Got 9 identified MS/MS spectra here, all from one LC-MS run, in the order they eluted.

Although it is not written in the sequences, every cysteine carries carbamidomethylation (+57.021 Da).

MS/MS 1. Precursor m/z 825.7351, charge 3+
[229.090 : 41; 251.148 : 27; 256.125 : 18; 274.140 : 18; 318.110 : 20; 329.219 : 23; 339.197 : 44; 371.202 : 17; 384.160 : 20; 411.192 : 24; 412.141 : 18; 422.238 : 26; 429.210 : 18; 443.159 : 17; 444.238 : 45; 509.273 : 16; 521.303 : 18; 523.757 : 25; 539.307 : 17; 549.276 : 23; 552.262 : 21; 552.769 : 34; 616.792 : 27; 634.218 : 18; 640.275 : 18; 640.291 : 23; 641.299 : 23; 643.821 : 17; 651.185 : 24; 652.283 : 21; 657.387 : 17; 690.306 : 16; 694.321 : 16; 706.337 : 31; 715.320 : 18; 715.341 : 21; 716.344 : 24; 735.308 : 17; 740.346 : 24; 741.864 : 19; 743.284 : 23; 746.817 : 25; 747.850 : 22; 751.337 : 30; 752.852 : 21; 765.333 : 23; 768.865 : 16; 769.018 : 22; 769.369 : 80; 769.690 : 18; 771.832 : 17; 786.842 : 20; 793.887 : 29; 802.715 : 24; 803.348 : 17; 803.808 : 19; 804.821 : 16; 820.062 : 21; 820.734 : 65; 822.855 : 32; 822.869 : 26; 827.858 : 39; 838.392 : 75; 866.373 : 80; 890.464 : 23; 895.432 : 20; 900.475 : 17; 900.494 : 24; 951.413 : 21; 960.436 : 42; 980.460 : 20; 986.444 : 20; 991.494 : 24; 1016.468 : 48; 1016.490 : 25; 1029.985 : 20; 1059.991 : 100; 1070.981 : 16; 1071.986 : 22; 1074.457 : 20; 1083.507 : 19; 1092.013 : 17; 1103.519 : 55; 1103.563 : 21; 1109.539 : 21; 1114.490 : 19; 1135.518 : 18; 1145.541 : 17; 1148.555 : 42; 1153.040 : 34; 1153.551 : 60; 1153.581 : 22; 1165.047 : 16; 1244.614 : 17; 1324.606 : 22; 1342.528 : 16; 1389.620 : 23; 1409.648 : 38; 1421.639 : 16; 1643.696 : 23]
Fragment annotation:
mz,ion
274.14,y5^2
339.20,b4-H2O
371.20,internal AGNK
429.21,internal GNKE
444.24,b5
523.76,y10^2
549.28,b11-NH3^2
552.26,y11^2
616.79,y12^2
706.34,b14-H2O^2
715.34,b14^2
741.86,b15-H2O^2
765.33,y15-H2O^2
820.06,prec-NH3^3
838.39,y16^2
951.41,y18-NH3^2
1016.47,y19^2
1059.99,y20^2
1092.01,b22-NH3^2
1103.52,y11
1109.54,y21^2
1153.04,y22^2
1153.55,y22^2 13C
1165.05,b23^2
ID: AVSVSIQDKEGEEGAGNKEEAAEK
Est. probability: 0.90
Also possible: n/a
Molecular formula: C101H167N29O43; Theoretical neutral mass: 2474.1773 Da; Backbone bonds with an ion: 10 of 23; Protein: Protein PBDC1 (Pbdc1, Q9D0B6); Order taken from the database: A1-V2, I6-D8, K9-E12, A15-E19, E20-E23

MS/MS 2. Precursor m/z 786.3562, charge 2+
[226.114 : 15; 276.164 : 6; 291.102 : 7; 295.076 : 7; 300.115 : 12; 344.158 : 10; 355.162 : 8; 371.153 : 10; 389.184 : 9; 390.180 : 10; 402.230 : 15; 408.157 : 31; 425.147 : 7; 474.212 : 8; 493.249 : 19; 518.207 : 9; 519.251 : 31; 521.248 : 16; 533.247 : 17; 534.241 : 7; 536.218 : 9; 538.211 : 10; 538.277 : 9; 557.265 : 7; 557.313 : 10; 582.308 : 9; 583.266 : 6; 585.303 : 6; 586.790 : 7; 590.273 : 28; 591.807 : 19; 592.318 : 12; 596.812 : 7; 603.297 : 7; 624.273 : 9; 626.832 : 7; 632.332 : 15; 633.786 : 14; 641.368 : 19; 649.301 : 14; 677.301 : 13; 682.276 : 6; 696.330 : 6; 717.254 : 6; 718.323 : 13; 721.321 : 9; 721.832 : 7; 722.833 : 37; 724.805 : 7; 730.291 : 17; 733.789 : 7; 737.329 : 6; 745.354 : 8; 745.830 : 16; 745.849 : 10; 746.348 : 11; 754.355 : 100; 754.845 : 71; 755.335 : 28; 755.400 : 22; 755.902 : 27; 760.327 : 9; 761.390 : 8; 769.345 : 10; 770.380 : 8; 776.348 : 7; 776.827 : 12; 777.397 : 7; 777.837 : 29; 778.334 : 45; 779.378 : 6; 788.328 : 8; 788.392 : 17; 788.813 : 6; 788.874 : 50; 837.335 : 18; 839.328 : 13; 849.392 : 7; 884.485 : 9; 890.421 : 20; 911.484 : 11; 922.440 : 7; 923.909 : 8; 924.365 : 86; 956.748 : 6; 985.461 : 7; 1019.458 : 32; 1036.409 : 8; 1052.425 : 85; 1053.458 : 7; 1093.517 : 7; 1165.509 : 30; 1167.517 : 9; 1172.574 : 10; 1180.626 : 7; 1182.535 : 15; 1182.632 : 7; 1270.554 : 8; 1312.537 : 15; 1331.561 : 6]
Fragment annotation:
mz,ion
226.11,b2-NH3
276.16,y2
390.18,b3
519.25,y4
536.22,b4-NH3
632.33,y5
682.28,b5
754.36,prec-CH4SO^2
761.39,y6
777.84,prec-NH3^2
778.33,prec-NH3^2 13C
890.42,y7
1019.46,y8
1036.41,b8-NH3
1053.46,b8
1165.51,y9-NH3
1167.52,b9
1182.54,y9
1312.54,y10-NH3
ID: KNM(+15.99)YEEEINETR
Est. probability: 0.99
Also possible: n/a
Molecular formula: C64H102N18O26S; Theoretical neutral mass: 1570.6933 Da; Backbone bonds with an ion: 8 of 11; Protein: Lamin-B1 (Lmnb1, P14733); Order taken from the database: K1-M3, T11-R12
Further peaks fit a co-eluting peptide: LM(+15.99)M(+15.99)LQSCSGPTCR, 2+, precursor 786.84. Ions: b4 521.25, y4 533.25, y5 590.27, b5 649.30, y6 677.30, y7 837.34, y8 924.37, y9 1052.43

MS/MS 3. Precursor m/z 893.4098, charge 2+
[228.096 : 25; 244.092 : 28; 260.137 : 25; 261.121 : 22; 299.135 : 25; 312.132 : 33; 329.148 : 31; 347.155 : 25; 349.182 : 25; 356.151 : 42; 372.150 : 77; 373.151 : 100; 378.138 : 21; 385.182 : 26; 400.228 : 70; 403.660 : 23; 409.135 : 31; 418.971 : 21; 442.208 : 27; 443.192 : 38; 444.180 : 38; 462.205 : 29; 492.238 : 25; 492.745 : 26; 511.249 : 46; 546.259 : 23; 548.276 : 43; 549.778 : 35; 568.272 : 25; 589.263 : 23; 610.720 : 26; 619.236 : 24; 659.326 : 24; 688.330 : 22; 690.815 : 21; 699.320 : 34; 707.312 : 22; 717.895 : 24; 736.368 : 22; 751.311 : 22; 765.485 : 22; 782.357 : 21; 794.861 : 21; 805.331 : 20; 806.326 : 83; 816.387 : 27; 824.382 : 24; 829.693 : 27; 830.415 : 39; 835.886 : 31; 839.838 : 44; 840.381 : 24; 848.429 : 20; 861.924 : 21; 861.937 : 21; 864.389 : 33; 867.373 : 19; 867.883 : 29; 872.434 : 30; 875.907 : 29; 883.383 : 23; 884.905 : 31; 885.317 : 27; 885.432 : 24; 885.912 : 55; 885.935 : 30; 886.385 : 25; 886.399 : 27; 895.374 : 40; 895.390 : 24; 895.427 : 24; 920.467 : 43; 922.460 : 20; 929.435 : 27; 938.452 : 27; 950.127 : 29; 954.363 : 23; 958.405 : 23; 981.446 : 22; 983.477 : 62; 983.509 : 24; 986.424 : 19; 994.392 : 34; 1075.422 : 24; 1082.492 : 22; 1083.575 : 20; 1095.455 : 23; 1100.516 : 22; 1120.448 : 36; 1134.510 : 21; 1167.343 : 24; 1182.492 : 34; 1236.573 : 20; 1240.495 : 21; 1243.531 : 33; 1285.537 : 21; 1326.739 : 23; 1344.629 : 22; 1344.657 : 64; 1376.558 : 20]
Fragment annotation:
mz,ion
244.09,b2
372.15,b3
400.23,y4
443.19,b4
699.32,y12-NH3^2
835.89,y14^2
884.91,prec-NH3^2
920.47,y8
ID: DQQAPYYNYKDPAGR
Est. probability: 0.90
Also possible: n/a
Molecular formula: C79H112N22O26; Theoretical neutral mass: 1784.8118 Da; Backbone bonds with an ion: 6 of 14; Protein: Di-N-acetylchitobiase (Ctbs, Q8R242); Order taken from the database: P5-Y7, N8-D11, P12-R15

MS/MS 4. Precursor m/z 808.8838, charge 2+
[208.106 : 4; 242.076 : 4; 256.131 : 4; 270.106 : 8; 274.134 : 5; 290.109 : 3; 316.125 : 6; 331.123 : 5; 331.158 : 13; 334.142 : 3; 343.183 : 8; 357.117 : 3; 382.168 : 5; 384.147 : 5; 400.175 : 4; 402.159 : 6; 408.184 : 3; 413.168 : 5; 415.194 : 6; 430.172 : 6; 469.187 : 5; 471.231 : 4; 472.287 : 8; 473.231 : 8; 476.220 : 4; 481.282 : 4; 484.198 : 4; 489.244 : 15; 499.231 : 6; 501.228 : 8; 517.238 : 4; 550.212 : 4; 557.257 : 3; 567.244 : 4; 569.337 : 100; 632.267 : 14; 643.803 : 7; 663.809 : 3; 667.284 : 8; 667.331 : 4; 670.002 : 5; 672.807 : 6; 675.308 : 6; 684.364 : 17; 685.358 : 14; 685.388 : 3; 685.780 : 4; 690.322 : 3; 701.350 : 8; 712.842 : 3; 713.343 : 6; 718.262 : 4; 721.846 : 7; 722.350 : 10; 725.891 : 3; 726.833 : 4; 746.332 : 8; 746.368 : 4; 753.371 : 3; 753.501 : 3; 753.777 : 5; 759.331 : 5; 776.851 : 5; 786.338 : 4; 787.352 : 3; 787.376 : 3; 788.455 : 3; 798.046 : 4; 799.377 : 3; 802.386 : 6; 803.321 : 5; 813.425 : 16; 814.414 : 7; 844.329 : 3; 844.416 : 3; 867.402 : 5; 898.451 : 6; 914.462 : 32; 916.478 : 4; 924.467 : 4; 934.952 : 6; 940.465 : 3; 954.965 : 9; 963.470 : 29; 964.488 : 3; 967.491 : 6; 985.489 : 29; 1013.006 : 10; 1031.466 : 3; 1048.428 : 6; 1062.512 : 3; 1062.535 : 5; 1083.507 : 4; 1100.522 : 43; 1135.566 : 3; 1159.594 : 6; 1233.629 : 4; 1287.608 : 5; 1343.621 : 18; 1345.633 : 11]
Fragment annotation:
mz,ion
256.13,b3-H2O
331.16,b4
430.17,internal GWDA
472.29,y4
489.24,a5
499.23,b5-H2O
517.24,b5
569.34,y5
632.27,b6
643.80,y11^2
663.81,y12-NH3^2
667.33,y6-NH3
684.36,y6
712.84,y13-H2O^2
713.34,y13-NH3^2
721.85,y13^2
722.35,y13^2 13C
786.34,b8-H2O
914.46,y8
967.49,y9-H2O
985.49,y9
1048.43,b10
1083.51,y10-NH3
1100.52,y10
1343.62,y12
ID: SSVGWDATEDPPLSR
Est. probability: 0.99
Also possible: n/a
Molecular formula: C69H105N19O26; Theoretical neutral mass: 1615.7478 Da; Backbone bonds with an ion: 9 of 14; Protein: Rho GTPase-activating protein 25 (Arhgap25, Q8BYW1); Order taken from the database: T8-E9, P12-R15

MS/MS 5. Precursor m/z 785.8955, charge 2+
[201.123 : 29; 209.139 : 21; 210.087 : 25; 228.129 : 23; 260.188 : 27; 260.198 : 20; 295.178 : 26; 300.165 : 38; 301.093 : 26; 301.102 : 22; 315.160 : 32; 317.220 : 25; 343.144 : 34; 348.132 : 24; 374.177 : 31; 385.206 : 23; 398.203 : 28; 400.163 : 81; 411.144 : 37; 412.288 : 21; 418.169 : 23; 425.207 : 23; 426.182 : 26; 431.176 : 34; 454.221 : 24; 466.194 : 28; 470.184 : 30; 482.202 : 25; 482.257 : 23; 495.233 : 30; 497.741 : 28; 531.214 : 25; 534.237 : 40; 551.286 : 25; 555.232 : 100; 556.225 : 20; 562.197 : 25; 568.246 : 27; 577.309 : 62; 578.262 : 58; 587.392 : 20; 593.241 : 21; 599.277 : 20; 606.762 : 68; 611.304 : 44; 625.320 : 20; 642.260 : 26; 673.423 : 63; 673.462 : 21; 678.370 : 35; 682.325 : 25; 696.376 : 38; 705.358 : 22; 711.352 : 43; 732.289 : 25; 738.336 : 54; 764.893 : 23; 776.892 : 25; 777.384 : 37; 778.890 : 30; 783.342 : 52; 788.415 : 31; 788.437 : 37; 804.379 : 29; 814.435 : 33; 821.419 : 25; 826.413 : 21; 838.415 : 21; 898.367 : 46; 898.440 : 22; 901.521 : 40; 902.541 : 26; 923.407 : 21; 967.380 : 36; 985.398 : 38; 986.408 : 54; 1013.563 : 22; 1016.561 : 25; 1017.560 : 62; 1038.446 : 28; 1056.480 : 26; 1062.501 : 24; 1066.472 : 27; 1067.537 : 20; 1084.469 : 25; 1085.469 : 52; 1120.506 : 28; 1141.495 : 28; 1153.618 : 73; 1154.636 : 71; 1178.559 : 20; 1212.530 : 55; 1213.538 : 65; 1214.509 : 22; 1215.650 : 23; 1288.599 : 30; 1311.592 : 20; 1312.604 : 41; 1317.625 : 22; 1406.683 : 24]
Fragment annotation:
mz,ion
260.20,y2
301.09,b3-H2O
400.16,b4-H2O
418.17,b4
431.18,internal DLDS
555.23,b5
577.31,y11^2
578.26,b11^2
606.76,b12^2
673.42,y7
776.89,prec-H2O^2
777.38,prec-NH3^2
783.34,b7
788.44,y8
898.37,b8
901.52,y9
967.38,b9-H2O
985.40,b9
1016.56,y10
1056.48,a10
1066.47,b10-H2O
1084.47,b10
1153.62,y11
1212.53,b12
1213.54,b12 13C
1311.59,b13
1406.68,b14-H2O
ID: GCTVHDLDSVAGVLK
Est. probability: 0.99
Also possible: n/a
Molecular formula: C66H111N19O23S; Theoretical neutral mass: 1569.7821 Da; Backbone bonds with an ion: 10 of 14; Order taken from the database: G1-V4, L14-K15

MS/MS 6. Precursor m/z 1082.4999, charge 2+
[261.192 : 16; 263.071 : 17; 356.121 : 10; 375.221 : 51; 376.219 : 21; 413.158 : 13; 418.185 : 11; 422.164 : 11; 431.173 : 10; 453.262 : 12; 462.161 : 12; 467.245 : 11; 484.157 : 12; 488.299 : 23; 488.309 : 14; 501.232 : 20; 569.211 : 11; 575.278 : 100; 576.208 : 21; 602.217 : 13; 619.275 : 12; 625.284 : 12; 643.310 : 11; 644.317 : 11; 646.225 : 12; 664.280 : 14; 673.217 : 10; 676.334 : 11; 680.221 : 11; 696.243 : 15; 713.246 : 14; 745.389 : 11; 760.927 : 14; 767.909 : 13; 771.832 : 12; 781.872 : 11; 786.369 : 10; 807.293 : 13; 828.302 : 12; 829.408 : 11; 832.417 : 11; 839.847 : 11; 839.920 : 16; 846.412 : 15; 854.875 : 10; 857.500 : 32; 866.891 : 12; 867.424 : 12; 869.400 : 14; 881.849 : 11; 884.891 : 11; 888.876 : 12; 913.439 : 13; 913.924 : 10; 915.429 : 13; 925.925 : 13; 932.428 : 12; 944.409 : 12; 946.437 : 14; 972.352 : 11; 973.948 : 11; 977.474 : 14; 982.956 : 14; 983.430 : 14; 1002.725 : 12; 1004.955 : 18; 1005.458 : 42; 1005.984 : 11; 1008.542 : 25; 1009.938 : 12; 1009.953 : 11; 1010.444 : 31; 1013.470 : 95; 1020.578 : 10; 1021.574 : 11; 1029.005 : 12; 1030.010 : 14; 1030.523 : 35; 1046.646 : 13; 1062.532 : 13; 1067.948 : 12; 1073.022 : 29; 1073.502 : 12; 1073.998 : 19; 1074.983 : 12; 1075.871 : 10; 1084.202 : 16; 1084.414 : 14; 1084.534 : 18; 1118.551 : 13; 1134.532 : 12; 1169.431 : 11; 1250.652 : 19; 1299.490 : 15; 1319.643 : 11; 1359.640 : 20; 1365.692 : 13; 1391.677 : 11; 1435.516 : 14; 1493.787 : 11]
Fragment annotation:
mz,ion
575.28,y5
625.28,b6-NH3
745.39,y7
832.42,y8
1005.46,b9
1030.52,y10
1073.50,prec-H2O^2
1074.00,prec-NH3^2
1359.64,y13
ID: DDQGILYEAEPTSAVPSESR
Est. probability: 0.90
Also possible: n/a
Molecular formula: C91H142N24O37; Theoretical neutral mass: 2162.9968 Da; Backbone bonds with an ion: 6 of 19; Protein: Serine/threonine-protein kinase VRK3 (Vrk3, Q8K3G5); Order taken from the database: D1-Y7, E8-A9, P11-T12, A14-V15, P16-R20

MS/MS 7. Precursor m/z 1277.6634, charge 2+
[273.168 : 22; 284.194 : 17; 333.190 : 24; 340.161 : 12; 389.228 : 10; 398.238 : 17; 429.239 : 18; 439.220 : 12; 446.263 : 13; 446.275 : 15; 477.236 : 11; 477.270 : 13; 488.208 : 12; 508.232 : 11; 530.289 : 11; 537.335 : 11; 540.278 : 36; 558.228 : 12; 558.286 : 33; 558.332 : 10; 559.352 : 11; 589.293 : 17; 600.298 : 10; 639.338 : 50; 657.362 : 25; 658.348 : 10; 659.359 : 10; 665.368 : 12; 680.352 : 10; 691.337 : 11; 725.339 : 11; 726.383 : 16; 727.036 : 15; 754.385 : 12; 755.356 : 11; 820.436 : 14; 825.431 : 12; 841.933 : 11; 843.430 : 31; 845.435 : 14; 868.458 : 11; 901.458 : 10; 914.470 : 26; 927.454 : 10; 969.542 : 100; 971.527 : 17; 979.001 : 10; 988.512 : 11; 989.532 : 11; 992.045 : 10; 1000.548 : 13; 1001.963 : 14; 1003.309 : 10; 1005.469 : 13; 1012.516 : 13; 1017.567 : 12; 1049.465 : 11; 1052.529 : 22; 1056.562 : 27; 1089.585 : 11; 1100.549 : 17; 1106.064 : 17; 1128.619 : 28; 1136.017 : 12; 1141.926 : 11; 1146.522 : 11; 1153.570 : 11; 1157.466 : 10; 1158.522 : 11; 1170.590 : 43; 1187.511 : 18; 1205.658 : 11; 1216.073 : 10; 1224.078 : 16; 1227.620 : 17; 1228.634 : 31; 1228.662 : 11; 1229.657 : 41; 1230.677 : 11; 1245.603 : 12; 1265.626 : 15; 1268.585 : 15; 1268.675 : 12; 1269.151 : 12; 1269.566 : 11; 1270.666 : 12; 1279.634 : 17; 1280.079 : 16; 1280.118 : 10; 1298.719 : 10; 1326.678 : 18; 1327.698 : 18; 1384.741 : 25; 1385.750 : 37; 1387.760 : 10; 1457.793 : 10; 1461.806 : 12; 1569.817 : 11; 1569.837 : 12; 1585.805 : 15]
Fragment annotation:
mz,ion
333.19,y2
340.16,b4-H2O
446.28,y3
530.29,a6
540.28,b6-H2O
558.29,b6
559.35,y4
639.34,b7-H2O
657.36,b7
726.38,internal PTDLIW
825.43,b8-H2O
843.43,b8
914.47,b9
969.54,y8
1056.56,y9
1153.57,b12-NH3
1170.59,b12
1227.62,b13
1228.66,y11
1268.68,prec-H2O^2
1269.15,prec-NH3^2
1326.68,b14
1384.74,y13
1385.75,y13 13C
1569.84,y15
1585.81,b17
ID: AGQTVTVWAANAGVTASPPTDLIWK
Est. probability: 0.99
Also possible: n/a
Molecular formula: C116H180N30O35; Theoretical neutral mass: 2553.3227 Da; Backbone bonds with an ion: 13 of 24; Protein: Lamin-B1 (Lmnb1, P14733); Order taken from the database: A1-T6, N11-A12, T15-A16, P18-D21, W24-K25

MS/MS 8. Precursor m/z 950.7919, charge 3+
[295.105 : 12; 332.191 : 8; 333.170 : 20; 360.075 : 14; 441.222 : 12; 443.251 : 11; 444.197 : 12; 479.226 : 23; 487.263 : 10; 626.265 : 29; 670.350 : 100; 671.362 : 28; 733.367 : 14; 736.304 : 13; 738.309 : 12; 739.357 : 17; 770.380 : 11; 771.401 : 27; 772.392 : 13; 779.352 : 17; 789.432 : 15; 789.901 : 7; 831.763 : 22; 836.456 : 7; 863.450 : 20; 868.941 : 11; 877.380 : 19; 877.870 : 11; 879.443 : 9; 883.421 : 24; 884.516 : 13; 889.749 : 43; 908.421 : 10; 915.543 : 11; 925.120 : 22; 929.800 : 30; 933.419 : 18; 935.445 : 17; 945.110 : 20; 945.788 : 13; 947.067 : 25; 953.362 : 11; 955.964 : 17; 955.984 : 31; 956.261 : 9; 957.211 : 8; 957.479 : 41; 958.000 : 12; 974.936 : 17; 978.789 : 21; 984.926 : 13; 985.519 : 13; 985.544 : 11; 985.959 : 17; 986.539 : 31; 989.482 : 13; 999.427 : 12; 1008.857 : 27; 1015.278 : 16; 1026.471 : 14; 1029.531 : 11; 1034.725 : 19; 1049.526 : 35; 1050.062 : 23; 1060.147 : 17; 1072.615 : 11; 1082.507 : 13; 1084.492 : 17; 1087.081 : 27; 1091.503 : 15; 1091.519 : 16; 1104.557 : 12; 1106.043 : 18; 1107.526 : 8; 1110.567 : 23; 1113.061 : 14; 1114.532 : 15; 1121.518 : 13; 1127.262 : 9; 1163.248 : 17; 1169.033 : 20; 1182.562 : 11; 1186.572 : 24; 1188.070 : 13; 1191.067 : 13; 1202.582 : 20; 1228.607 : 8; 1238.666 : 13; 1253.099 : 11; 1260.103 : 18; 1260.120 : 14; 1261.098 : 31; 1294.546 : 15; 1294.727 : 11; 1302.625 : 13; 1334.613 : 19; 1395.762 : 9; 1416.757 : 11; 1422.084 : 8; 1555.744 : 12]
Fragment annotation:
mz,ion
443.25,internal DITL
479.23,b4
626.27,b5
670.35,y6
733.37,y13^2
736.30,b6-H2O
771.40,y7
789.90,y14^2
863.45,y15^2
933.42,b15^2
945.11,prec-NH3^3
955.98,y17^2
974.94,b16-H2O^2
985.52,y9
1082.51,b18-NH3^2
1104.56,y19-NH3^2
1113.06,y19^2
1186.57,y20^2
1260.10,y21^2
ID: ALM(+15.99)FM(+15.99)QWGQFLDHDITLTPEPATR
Est. probability: 0.90
Also possible: n/a
Molecular formula: C128H192N32O38S2; Theoretical neutral mass: 2849.3517 Da; Backbone bonds with an ion: 10 of 23; Protein: Myeloperoxidase (Mpo, P11247); Order taken from the database: A1-M3, Q6-W7, G8-Q9, D12-I15, T16-L17, P19-R24

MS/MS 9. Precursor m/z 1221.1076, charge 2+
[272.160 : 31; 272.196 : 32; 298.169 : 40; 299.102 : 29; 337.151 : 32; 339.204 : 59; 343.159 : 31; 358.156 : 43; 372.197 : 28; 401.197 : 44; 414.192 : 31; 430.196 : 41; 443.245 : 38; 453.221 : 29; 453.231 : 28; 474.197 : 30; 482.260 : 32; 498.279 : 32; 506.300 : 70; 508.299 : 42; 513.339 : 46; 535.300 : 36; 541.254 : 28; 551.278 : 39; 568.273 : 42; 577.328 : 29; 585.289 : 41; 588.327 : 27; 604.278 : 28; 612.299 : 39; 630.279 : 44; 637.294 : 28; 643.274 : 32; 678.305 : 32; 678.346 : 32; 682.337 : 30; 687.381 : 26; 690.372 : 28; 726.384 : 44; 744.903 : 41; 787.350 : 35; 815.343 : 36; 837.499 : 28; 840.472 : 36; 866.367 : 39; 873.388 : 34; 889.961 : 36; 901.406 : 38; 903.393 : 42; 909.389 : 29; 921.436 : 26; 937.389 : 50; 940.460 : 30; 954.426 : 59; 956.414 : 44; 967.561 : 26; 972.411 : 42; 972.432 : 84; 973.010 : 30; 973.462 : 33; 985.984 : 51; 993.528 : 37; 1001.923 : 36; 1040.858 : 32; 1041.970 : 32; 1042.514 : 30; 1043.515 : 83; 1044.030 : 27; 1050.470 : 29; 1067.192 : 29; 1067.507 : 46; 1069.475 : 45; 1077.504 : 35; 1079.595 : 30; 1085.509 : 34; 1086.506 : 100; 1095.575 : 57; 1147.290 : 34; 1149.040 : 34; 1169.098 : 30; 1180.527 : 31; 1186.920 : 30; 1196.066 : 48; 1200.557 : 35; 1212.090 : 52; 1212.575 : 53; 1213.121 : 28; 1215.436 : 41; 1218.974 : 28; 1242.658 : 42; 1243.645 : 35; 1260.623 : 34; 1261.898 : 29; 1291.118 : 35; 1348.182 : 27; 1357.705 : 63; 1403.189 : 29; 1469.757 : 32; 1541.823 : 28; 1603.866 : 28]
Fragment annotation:
mz,ion
343.16,internal DIN
358.16,b3
430.20,internal DINS
453.23,b4-H2O
506.30,y4
513.34,y5-CH4SO
577.33,y5
585.29,b5
726.38,y12-H2O^2
787.35,b7
837.50,y7
901.41,b8
954.43,b9-H2O
972.43,b9
985.98,y17^2
1042.51,y18^2
1067.51,b10-H2O
1085.51,b10
1095.58,y9
1212.09,prec-H2O^2
1212.58,prec-NH3^2
1242.66,y10
1469.76,y12
ID: ELDINSDNAINFEEFLAM(+15.99)VIK
Est. probability: 0.99
Also possible: n/a
Molecular formula: C108H169N25O37S; Theoretical neutral mass: 2440.1832 Da; Backbone bonds with an ion: 12 of 20; Protein: Protein S100-A8 (S100a8, P27005); Order taken from the database: E1-D3, S6-D7, F15-L16, M18-K21

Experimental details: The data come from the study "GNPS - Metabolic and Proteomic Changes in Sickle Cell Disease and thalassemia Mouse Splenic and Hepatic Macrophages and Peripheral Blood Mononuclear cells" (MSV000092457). Origin (species): Mus musculus. Recorded for this sample: material: spleen macrophages; health: beta-thalassemia; genotype: Hbbth3/+ (heterozygous beta1/beta2 globin deletion). Proteins were cut into peptides with trypsin. Instrument | timsTOF Pro 2.